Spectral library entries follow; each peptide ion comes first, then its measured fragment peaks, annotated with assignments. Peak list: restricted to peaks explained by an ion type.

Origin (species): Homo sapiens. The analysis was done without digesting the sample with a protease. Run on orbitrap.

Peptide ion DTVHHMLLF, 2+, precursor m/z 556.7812
86.097	79	immonium L/I
104.053	10	immonium M
120.081	23	immonium F
166.086	23	y1+
189.088	3	a2+
199.181	4	internal-LL-CO
201.124	6	internal-TV
217.082	4	b2+
227.176	3	internal-LL
269.106	3	internal-HM
275.125	3	internal-HH
279.170	14	y2+
453.210	12	b4+
474.242	4	b8++
519.249	2	internal-HHML
562.274	7	a5+
590.268	32	b5+
693.314	5	a6+
703.297	3	b6-H2O+
721.308	93	b6+
797.413	2	y6+
806.396	53	a7+
816.384	5	b7-H2O+
834.392	100	b7+
947.479	7	b8+
Confidence: 0.99

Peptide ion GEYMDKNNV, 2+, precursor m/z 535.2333
84.045	12	immonium E-H2O
84.081	24	immonium K-NH3
118.086	12	y1+
136.076	100	immonium Y
159.077	32	a2+
187.071	34	b2+
350.134	16	b3+
572.266	12	y5-NH3+
589.295	42	y5+
720.336	21	y6+
866.370	12	y7-NH3+
883.399	16	y7+
Confidence: 0.99